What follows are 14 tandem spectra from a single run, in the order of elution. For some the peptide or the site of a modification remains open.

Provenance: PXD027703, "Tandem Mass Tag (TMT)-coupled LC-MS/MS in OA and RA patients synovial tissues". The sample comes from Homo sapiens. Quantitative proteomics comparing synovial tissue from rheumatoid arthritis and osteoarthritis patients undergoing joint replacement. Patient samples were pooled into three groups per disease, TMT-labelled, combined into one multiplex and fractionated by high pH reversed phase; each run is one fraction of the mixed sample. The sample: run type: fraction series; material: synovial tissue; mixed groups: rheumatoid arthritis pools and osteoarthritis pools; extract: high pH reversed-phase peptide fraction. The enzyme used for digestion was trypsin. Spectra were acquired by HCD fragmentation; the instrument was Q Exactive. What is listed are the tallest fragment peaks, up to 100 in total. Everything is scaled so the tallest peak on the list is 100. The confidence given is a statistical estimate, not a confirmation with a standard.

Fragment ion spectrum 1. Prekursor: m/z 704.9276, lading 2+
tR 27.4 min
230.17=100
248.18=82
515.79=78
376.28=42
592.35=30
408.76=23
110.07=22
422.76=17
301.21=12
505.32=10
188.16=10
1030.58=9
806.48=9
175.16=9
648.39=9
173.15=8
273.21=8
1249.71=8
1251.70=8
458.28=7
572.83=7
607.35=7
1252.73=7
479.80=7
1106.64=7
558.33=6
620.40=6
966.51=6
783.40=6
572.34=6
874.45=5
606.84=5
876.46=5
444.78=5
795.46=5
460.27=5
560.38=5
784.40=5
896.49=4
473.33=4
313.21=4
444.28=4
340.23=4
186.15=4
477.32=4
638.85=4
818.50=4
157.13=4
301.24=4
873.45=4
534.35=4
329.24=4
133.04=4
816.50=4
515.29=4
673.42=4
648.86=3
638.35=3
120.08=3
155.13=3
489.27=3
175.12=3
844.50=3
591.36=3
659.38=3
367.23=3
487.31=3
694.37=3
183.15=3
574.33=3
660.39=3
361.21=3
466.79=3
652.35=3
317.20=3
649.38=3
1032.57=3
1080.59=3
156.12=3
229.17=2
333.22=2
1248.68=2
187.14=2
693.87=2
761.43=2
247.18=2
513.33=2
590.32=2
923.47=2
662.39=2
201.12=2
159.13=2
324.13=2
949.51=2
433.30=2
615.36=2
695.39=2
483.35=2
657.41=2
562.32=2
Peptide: unknown

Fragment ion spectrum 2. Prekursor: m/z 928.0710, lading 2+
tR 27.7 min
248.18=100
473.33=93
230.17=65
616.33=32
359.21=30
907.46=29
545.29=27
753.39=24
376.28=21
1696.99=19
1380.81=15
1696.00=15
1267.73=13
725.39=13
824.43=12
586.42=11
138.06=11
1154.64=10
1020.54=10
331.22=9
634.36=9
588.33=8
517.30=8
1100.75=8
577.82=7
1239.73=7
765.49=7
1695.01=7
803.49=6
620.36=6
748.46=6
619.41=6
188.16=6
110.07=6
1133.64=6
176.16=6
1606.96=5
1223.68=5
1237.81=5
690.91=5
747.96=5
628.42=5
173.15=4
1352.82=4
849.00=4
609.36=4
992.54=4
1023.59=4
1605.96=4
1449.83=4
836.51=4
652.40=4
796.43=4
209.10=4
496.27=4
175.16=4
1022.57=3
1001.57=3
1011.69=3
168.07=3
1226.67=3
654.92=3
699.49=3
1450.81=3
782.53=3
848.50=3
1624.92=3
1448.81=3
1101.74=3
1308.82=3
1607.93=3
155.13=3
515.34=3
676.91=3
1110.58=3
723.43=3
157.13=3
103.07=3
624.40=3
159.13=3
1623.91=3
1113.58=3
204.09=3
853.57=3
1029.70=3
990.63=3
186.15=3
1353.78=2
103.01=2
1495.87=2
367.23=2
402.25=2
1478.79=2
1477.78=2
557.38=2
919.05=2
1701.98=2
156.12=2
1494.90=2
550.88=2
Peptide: [TMT6plex]-EHTEPK[TMT6plex]SLPK[TMT6plex] with an M+2 precursor
Confidence: 85%
Alternatives: none of these (15%)
Elemental formula: C75[13C]12H144N17[15N]3O23
Peak annotations: 110.07 imm(H), 230.17 cleaved tag, 331.22 a1+, 359.21 b1+, 376.28 y1+, 473.33 y2+, 496.27 b2+, 586.42 y3+, 634.36 b7++, 690.91 b8++, 747.96 y9++, 748.46 y9++ M+1, 1267.73 b7+, 1380.81 b8+, 1494.90 y9+

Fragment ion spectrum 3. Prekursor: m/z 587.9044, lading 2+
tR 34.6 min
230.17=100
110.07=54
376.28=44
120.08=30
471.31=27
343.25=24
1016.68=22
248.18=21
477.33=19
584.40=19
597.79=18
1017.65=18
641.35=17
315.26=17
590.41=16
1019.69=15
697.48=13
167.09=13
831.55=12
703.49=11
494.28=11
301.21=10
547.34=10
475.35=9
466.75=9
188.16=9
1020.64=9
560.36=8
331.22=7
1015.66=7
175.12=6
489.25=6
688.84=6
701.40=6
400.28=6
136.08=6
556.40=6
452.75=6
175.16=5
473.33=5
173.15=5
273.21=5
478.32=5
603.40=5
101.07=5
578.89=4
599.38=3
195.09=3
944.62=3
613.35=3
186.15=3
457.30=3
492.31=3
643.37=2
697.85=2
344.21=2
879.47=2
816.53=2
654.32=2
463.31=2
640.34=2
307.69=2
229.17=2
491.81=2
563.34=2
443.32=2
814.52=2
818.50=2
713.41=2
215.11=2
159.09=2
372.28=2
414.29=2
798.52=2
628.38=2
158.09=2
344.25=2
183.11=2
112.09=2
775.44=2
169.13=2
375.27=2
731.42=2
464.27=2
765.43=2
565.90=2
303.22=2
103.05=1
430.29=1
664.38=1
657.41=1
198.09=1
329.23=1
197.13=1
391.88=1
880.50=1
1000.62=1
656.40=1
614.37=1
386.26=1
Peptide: [TMT6plex]-IGALITK[TMT6plex] with an M+1 precursor
Confidence: 45%
Alternatives: [TMT6plex]-GIALITK[TMT6plex] with an M+1 precursor (30%); none of these (25%)
Peak annotations, assuming the first: 230.17 cleaved tag, 315.26 a1+, 343.25 b1+, 372.28 a2+, 376.28 y1+, 400.28 b2+, 443.32 a3+, 471.31 b3+, 477.33 y2+, 556.40 a4+, 578.89 precursor-NH3++, 584.40 b4+, 590.41 y3+, 697.48 b5+, 703.49 y4+, 814.52 y6-NH3+, 831.55 y6+

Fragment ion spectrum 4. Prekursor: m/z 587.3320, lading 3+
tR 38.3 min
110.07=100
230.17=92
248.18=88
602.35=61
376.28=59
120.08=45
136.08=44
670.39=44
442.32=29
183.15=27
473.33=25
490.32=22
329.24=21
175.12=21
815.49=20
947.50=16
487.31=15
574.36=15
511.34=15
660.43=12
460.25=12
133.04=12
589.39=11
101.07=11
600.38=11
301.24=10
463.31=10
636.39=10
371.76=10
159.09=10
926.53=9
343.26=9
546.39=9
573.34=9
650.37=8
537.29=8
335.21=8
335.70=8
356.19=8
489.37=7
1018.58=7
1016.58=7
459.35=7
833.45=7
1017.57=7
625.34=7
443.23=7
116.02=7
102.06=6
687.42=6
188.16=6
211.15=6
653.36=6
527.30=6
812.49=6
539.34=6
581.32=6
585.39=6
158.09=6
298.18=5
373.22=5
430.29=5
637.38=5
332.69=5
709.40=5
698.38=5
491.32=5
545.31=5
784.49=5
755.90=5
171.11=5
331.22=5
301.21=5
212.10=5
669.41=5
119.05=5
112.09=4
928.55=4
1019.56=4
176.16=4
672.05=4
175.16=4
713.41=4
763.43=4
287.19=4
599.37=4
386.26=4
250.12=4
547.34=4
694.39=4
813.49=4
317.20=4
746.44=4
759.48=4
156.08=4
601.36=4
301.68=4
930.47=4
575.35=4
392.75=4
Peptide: [TMT6plex]-VLC[Carbamidomethyl]PINYPLSPTR with an M+1 precursor
Confidence: 99%
Elemental formula: C77[13C]4H132N19[15N]O21S
Peak annotations: 112.09 imm(R-NH3), 133.04 imm(C(cam)), 136.08 imm(Y), 158.09 y1-NH3+, 175.12 y1+, 230.17 cleaved tag, 298.18 internal-PLS, 301.24 a1+, 329.24 b1+, 335.70 y6++, 356.19 y3-NH3+, 373.22 y3+, 442.32 b2+, 443.23 y4-NH3+, 460.25 y4+, 573.34 y5+, 574.36 a3+, 602.35 b3+, 653.36 y6-NH3+, 670.39 y6+, 812.49 b5+, 833.45 y7+, 926.53 b6+, 930.47 y8-NH3+, 947.50 y8+

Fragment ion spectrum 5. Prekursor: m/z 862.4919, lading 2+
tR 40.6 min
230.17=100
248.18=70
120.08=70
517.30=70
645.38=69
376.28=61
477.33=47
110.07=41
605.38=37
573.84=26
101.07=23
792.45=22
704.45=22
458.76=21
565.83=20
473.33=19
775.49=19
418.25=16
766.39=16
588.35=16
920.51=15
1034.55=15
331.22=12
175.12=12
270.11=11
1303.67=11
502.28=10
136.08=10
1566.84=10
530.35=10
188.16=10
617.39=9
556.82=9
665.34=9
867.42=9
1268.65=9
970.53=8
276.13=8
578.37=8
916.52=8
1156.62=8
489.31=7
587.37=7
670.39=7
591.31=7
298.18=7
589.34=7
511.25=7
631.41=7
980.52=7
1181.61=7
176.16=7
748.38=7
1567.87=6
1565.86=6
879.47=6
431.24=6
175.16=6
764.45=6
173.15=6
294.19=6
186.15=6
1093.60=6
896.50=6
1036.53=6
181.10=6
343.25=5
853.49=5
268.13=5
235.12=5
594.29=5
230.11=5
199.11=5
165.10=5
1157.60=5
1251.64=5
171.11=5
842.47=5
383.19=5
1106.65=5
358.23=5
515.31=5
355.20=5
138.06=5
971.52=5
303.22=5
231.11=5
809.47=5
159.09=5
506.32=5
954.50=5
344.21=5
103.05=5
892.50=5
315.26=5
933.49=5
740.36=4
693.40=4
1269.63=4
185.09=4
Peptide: [TMT6plex]-TYGMANLLTGPK[TMT6plex]
Confidence: 60%
Alternatives: none of these (40%)
Peak annotations: 136.08 imm(Y), 230.17 cleaved tag, 303.22 a1+, 331.22 b1+, 376.28 y1+, 473.33 y2+, 530.35 y3+, 631.41 y4+, 853.49 precursor-H2O++, 867.42 b6+, 980.52 b7+, 1093.60 b8+, 1251.64 b10+

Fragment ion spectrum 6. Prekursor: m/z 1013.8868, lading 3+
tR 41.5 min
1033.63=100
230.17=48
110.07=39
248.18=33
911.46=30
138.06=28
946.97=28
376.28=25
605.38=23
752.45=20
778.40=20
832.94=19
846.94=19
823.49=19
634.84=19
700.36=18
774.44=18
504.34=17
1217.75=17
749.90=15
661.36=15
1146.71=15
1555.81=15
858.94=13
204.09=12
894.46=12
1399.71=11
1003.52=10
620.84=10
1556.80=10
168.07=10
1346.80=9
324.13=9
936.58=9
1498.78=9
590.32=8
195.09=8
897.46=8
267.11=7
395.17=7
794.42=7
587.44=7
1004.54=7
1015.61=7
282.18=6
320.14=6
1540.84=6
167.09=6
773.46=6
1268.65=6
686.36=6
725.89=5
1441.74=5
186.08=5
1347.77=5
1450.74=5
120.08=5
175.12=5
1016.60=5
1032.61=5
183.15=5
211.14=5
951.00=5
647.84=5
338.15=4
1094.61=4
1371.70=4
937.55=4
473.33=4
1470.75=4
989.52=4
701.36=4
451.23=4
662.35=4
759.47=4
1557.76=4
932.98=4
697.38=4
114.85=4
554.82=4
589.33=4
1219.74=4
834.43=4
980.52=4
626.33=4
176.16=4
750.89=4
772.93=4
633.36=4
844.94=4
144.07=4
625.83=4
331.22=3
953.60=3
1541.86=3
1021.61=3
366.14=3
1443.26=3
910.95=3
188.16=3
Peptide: [TMT6plex]-K[TMT6plex]GETFSC[Carbamidomethyl]MVGHEALPLAFTQK[TMT6plex] with an M+1 precursor
Confidence: 99%
Elemental formula: C128[13C]12H223N30[15N]3O37S2
Peak annotations: 110.07 imm(H), 120.08 imm(F), 167.09 internal-GH-CO, 183.15 internal-LP-CO, 195.09 internal-GH, 211.14 internal-LP, 230.17 cleaved tag, 267.11 internal-HE, 282.18 internal-ALP, 320.14 internal-HEA-H2O, 324.13 internal-GHE, 338.15 internal-HEA, 376.28 y1+, 395.17 internal-GHEA, 451.23 internal-HEAL, 504.34 y2+, 554.82 b6++, 605.38 y3+, 625.83 b7-H2O++, 626.33 b7-NH3++, 634.84 b7++, 700.36 b8++, 749.90 b9++, 752.45 y4+, 778.40 b10++, 823.49 y5+, 846.94 b11++, 911.46 b12++, 936.58 y6+, 946.97 b13++, 1003.52 b14++, 1015.61 y7-H2O+, 1016.60 y7-NH3+, 1021.61 b5+, 1033.63 y7+, 1146.71 y8+, 1217.75 y9+, 1346.80 y10+, 1399.71 b8+, 1498.78 b9+, 1555.81 b10+

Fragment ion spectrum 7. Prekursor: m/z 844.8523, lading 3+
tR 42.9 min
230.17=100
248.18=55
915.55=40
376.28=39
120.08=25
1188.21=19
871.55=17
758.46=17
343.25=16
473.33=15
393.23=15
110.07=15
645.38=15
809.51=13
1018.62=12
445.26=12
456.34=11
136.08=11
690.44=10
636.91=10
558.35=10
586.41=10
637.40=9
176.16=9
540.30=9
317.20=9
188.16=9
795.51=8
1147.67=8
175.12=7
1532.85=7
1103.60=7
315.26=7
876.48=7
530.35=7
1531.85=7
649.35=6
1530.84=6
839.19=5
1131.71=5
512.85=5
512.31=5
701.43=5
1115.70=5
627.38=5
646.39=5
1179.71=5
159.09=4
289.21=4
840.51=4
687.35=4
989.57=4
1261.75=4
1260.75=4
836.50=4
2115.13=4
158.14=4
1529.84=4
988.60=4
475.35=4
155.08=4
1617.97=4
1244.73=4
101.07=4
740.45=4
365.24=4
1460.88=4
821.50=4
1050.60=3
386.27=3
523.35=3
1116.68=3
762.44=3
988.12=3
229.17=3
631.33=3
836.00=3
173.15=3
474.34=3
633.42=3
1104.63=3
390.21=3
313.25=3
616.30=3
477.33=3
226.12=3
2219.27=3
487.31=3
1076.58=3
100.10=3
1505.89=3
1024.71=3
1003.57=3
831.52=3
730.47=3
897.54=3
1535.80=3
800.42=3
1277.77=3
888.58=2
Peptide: [TMT6plex]-SQLSILFIEK[TMT6plex]PQGGTVK[TMT6plex]
Confidence: 99%
Elemental formula: C108[13C]12H201N24[15N]3O31
Peak annotations: 101.07 imm(Q), 120.08 imm(F), 230.17 cleaved tag, 289.21 a1+, 317.20 b1+, 376.28 y1+, 390.21 internal-FIE, 445.26 b2+, 475.35 y2+, 530.35 a3+, 558.35 b3+, 633.42 y4+, 636.91 y8++, 645.38 b4+, 690.44 y5+, 701.43 y9++, 730.47 a5+, 740.45 b5-H2O+, 758.46 b5+, 809.51 b10++, 871.55 b6+, 897.54 y7-H2O+, 915.55 y7+, 988.12 y14++, 1018.62 b7+, 1131.71 b8+, 1260.75 b9+, 1261.75 b9+ M+1

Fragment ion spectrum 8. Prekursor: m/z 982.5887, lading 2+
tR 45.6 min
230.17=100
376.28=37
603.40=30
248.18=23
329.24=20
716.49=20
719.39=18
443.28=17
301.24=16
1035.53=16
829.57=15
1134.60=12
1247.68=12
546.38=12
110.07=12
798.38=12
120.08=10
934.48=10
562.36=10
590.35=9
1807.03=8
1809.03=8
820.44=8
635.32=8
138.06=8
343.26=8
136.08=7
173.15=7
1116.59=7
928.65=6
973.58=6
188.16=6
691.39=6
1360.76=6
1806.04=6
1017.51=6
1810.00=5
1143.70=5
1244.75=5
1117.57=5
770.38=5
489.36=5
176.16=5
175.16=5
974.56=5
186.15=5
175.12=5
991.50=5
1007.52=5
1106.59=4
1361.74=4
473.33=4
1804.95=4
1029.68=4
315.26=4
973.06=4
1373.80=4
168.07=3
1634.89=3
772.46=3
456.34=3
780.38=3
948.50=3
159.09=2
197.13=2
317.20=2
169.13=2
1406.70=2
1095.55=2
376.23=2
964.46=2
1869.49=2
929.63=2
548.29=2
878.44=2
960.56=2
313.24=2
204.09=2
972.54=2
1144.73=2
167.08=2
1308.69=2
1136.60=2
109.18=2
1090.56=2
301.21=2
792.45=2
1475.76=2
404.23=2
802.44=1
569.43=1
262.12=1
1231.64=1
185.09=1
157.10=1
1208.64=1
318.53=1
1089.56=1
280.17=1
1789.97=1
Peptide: [TMT6plex]-VNFETNTVLLGGLK[TMT6plex] with an M+1 precursor
Confidence: 99%
Elemental formula: C84[13C]8H153N19[15N]2O25
Peak annotations: 120.08 imm(F), 230.17 cleaved tag, 262.12 internal-NF, 301.24 a1+, 329.24 b1+, 376.28 y1+, 443.28 b2+, 489.36 y2+, 546.38 y3+, 562.36 a3+, 590.35 b3+, 603.40 y4+, 716.49 y5+, 719.39 b4+, 792.45 a5+, 802.44 b5-H2O+, 820.44 b5+, 829.57 y6+, 934.48 b6+, 973.58 precursor-NH3++, 1017.51 b7-H2O+, 1029.68 y8+, 1035.53 b7+, 1116.59 b8-H2O+, 1117.57 b8-NH3+, 1134.60 b8+, 1247.68 b9+, 1360.76 b10+

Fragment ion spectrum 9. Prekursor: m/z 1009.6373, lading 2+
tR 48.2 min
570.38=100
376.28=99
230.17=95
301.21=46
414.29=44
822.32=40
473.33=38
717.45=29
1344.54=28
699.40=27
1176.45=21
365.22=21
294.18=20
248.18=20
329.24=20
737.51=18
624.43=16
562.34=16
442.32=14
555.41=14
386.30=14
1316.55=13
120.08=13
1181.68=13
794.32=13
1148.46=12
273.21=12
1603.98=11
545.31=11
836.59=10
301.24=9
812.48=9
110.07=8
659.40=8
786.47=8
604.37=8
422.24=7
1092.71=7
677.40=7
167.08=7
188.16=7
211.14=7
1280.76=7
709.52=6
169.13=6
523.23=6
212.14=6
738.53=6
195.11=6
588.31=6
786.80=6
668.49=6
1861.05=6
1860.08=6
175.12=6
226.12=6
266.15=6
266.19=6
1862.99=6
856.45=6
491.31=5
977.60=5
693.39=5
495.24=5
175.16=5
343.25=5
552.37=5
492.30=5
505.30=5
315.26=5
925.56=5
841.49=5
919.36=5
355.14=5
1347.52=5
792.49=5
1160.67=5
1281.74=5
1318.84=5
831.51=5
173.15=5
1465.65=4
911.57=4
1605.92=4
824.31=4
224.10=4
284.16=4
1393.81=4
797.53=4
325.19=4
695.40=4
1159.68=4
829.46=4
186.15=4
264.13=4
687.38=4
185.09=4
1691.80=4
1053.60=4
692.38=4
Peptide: [TMT6plex]-ALPLIVGAQLIHADK[TMT6plex] with an M+1 precursor
Confidence: 99%
Elemental formula: C88[13C]8H163N21[15N]2O23
Peak annotations: 110.07 imm(H), 230.17 cleaved tag, 273.21 a1+, 301.21 b1+, 376.28 y1+, 386.30 a2+, 414.29 b2+, 491.31 y2+, 545.31 y3-NH3+, 562.34 y3+, 624.43 b4+, 699.40 y4+, 709.52 a5+, 737.51 b5+, 812.48 y5+, 836.59 b6+, 925.56 y6+, 1092.71 b9+, 1181.68 y9+, 1280.76 y10+, 1603.98 y13+

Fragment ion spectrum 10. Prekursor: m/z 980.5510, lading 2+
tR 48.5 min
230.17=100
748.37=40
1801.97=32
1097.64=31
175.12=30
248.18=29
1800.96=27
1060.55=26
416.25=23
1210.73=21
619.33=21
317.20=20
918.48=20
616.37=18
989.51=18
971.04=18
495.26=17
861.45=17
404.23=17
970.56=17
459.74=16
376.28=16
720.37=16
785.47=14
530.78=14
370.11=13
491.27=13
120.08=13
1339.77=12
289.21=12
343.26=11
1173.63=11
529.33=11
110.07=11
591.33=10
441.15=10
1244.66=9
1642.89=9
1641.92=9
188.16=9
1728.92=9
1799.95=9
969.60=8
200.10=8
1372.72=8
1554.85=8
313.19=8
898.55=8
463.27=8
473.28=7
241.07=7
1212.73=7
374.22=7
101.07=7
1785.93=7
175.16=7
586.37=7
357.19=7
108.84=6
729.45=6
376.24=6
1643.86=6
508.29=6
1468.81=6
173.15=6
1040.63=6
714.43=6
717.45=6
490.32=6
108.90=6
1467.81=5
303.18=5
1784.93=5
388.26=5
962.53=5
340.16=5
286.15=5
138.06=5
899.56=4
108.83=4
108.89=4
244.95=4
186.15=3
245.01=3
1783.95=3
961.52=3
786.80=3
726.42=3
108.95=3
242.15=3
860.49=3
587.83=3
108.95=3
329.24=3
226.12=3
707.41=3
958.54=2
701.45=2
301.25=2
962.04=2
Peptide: [TMT6plex]-LSGVQAELALQEESVR with an M+2 precursor
Confidence: 40%
Alternatives: none of these (60%)
Peak annotations: 101.07 imm(Q), 175.12 y1+, 230.17 cleaved tag, 343.26 b1+, 586.37 b4+, 714.43 b5+, 785.47 b6+, 970.56 precursor-H2O++, 971.04 precursor-NH3++, 1244.66 y11+, 1339.77 b11+, 1372.72 y12+, 1468.81 b12+, 1783.95 b15+

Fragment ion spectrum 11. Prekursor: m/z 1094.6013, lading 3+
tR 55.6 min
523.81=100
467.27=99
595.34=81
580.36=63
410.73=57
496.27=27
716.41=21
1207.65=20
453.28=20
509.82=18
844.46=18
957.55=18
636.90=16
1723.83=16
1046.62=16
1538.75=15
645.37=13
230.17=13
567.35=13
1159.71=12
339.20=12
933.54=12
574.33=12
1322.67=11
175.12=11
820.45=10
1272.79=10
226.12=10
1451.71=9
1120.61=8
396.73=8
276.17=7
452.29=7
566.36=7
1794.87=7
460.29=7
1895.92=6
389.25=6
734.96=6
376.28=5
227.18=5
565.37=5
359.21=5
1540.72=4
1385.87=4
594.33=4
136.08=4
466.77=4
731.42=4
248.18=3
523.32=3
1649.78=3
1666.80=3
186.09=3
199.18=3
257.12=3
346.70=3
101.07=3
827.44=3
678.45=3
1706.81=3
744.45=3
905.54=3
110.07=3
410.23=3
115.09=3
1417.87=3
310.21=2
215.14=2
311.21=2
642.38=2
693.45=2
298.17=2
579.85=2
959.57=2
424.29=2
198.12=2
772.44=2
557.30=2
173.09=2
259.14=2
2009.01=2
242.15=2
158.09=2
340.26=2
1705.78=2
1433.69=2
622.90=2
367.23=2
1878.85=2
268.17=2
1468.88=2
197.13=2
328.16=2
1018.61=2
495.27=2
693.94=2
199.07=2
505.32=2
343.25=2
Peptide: [TMT6plex]-EHVPQLLLLLTAGQSEDSYLQAANALTR with an M+1 precursor
Confidence: 99%
Elemental formula: C142[13C]4H239N38[15N]O46
Peak annotations: 101.07 imm(Q), 110.07 imm(H), 136.08 imm(Y), 158.09 y1-NH3+, 173.09 internal-TA, 175.12 y1+, 186.09 internal-GQ, 197.13 internal-VP, 198.12 internal-PQ-CO, 199.18 internal-LL-CO, 215.14 internal-LT, 226.12 internal-PQ, 227.18 internal-LL, 230.17 cleaved tag, 242.15 internal-QL, 257.12 internal-AGQ, 259.14 y2-NH3+, 276.17 y2+, 298.17 b3++, 328.16 internal-AANA, 339.20 internal-PQL, 340.26 internal-LLL, 346.70 b4++, 359.21 b1+, 389.25 y3+, 410.73 b5++, 452.29 internal-PQLL, 460.29 y4+, 467.27 b6++, 496.27 b2+, 523.81 b7++, 557.30 y5-NH3+, 565.37 internal-PQLLL, 567.35 a3+, 574.33 y5+, 580.36 b8++, 595.34 b3+, 636.90 b9++, 645.37 y6+, 678.45 internal-PQLLLL, 716.41 y7+, 734.96 b11-H2O++, 820.45 b5+, 827.44 y8-NH3+, 844.46 y8+, 905.54 a6+, 933.54 b6+, 957.55 y9+, 1046.62 b7+, 1120.61 y10+, 1159.71 b8+, 1207.65 y11+, 1272.79 b9+, 1322.67 y12+, 1385.87 b10+, 1451.71 y13+, 1538.75 y14+, 1649.78 y15-NH3+, 1666.80 y15+, 1706.81 y16-NH3+, 1723.83 y16+, 1794.87 y17+, 1895.92 y18+, 2009.01 y19+

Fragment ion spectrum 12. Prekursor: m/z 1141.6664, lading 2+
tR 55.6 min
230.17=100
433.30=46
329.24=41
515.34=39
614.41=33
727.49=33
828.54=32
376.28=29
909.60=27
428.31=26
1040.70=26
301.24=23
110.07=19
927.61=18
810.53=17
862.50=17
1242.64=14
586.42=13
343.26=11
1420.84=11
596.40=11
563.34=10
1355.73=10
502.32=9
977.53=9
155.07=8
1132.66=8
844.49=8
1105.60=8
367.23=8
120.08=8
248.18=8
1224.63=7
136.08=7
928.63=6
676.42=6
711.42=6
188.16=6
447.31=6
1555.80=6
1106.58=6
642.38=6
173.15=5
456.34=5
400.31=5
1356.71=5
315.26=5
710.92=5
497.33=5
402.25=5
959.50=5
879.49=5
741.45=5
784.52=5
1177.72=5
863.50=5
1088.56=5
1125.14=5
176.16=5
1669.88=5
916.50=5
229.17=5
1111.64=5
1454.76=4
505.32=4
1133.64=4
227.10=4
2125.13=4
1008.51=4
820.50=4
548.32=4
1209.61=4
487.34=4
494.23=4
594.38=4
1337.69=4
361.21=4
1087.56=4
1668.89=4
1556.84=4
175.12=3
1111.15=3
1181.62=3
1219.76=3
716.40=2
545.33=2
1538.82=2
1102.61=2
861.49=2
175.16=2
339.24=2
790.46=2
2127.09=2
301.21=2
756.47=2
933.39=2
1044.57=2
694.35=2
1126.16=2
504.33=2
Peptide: no reliable match

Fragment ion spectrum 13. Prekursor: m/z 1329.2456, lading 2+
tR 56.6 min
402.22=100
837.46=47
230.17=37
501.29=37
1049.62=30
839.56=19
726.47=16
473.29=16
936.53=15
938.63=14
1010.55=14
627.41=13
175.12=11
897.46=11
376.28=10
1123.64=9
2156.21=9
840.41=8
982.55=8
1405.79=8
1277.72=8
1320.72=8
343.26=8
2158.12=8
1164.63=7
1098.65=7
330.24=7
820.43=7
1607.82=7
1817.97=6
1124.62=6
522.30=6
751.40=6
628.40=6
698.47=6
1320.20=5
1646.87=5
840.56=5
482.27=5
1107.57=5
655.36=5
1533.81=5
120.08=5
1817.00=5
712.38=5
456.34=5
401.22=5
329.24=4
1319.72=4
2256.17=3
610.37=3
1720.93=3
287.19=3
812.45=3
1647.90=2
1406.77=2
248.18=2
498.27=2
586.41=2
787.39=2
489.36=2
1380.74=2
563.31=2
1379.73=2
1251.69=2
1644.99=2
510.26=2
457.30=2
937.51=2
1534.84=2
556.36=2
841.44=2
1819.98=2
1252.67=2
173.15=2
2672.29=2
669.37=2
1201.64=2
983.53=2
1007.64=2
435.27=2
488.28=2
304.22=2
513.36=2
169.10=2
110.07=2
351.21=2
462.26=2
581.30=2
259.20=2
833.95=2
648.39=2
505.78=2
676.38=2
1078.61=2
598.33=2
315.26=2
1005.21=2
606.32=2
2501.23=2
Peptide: [TMT6plex]-GDVPGGQGLLQQLDLVPAFSLFR with an M+1 precursor
Confidence: 95%
Elemental formula: C119[13C]4H195N30[15N]O34
Peak annotations: 120.08 imm(F), 169.10 internal-PA, 175.12 y1+, 230.17 cleaved tag, 259.20 a1+, 287.19 b1+, 402.22 b2+, 435.27 y3+, 473.29 a3+, 501.29 b3+, 510.26 internal-PGGQGL, 522.30 y4+, 598.33 b4+, 655.36 b5+, 669.37 y5+, 712.38 b6+, 820.43 y7-NH3+, 837.46 y7+, 897.46 b8+, 936.53 y8+, 982.55 a9+, 1010.55 b9+, 1049.62 y9+, 1078.61 y20++, 1123.64 b10+, 1164.63 y10+, 1251.69 b11+, 1277.72 y11+, 1319.72 precursor-H2O++, 1320.20 precursor-NH3++, 1379.73 b12+, 1380.74 b12+ M+1, 1405.79 y12+, 1720.93 b15+, 1817.00 y16+, 1819.98 b16+, 2156.21 y20+

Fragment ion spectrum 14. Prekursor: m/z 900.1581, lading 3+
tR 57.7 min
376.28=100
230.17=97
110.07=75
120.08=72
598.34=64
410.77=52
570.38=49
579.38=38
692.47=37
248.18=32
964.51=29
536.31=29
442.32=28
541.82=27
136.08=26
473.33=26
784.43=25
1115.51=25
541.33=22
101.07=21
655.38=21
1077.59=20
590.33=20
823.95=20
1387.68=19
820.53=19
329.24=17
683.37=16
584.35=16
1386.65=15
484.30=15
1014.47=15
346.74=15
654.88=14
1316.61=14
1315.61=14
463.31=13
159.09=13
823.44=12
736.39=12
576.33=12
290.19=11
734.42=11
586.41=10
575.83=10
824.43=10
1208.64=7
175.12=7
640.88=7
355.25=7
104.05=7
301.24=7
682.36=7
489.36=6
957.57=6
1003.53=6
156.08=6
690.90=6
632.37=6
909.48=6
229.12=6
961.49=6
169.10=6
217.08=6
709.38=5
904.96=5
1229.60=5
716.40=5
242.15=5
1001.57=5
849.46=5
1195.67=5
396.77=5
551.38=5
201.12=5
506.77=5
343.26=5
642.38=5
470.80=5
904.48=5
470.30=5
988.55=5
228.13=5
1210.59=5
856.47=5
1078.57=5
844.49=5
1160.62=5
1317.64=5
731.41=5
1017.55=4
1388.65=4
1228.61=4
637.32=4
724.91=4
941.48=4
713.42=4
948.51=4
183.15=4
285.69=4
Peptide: [TMT6plex]-FEMVLDLMQQLQDLGHPPK[TMT6plex] with an M+1 precursor
Confidence: 98%
Elemental formula: C116[13C]8H199N27[15N]2O33S2
Peak annotations: 101.07 imm(Q), 104.05 imm(M), 110.07 imm(H), 120.08 imm(F), 230.17 cleaved tag, 285.69 y3++, 376.28 y1+, 473.33 y2+, 570.38 y3+, 637.32 b3+, 736.39 b4+, 849.46 b5+, 964.51 b6+, 1077.59 b7+, 1208.64 b8+